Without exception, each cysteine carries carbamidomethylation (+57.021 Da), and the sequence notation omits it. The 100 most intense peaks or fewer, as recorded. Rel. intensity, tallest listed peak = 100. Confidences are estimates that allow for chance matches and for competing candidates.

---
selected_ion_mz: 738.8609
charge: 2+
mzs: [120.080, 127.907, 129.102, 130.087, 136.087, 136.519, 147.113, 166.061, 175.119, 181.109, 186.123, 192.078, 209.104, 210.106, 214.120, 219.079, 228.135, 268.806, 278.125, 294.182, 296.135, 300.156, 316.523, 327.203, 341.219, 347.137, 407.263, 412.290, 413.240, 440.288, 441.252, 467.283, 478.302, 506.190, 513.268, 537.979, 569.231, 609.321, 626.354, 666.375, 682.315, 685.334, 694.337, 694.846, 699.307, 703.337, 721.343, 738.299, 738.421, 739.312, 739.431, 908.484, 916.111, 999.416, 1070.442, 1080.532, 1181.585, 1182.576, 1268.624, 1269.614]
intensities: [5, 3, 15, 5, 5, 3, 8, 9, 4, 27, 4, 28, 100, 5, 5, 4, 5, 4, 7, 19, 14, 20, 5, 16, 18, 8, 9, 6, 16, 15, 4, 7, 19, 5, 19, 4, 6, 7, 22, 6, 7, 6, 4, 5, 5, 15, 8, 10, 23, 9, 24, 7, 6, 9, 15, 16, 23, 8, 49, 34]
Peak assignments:
120.080,immonium F
129.102,y1-H2O
130.087,y1-NH3
147.113,y1
181.109,a2
209.104,b2
210.106,b2 13C
278.125,b3-H2O
294.182,y2
296.135,b3
300.156,int(IEG)
407.263,y3
478.302,y4
569.231,b6
666.375,y6
682.315,b7
694.337,y13-H2O²⁺
703.337,y13²⁺
908.484,y8
999.416,b10
1070.442,b11
1080.532,y10
1181.585,y11
1268.624,y12
First choice: AHSTGDIEGMALFK - 0.99
PTMs: none; Monoisotopic mass: 1475.7079 Da; Precursor mass error: -0.4 ppm; Backbone bonds with an ion: 11 of 13; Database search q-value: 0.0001; Residues whose order the peaks leave open: G5-D6, G9-M10

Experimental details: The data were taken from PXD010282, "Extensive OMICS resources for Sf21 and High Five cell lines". The study covers Spodoptera frugiperda and Trichoplusia ni. Recorded for this sample: strain: High Five; material: cells; extract: tryptic peptides, high pH reversed-phase prefractionated; method: MaxQuant Andromeda peak list, HCD FTMS. Protein digestion was performed with trypsin. Where isotope peaks gave a fragment's charge, it was converted to its singly charged m/z.